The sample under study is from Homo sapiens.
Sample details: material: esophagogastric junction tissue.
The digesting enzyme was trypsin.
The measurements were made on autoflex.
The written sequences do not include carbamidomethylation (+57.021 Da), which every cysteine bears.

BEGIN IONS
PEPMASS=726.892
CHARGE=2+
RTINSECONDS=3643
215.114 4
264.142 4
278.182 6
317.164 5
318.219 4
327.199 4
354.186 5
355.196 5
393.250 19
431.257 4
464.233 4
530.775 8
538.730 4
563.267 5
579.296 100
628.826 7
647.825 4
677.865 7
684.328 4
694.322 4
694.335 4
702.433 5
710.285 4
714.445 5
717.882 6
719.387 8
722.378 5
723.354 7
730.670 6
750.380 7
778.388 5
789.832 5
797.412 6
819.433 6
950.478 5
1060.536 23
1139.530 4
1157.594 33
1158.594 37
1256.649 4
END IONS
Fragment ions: 750.380: y6, 1060.536: y9, 530.775: y9 2+, 1157.594: y10, 579.296: y10 2+, 1256.649: y11, 628.826: y11 2+, 393.250: b4, 278.182: b3-H2O, 717.882: p-H2O 2+, 1158.594: y10 isotope
Best hit: VPVPPNVAFELDR
Conf.: probable
Modifications: none | Elemental formula: C67H105N17O19 | Protein: Rho guanine nucleotide exchange factor 1 (ARHGEF1, Q92888) | Protein positions: 112-124 | Species: Homo sapiens | Precursor neutral mass: 1451.769 Da | Order taken from the database: V1-P2, P5-V7, A8-R13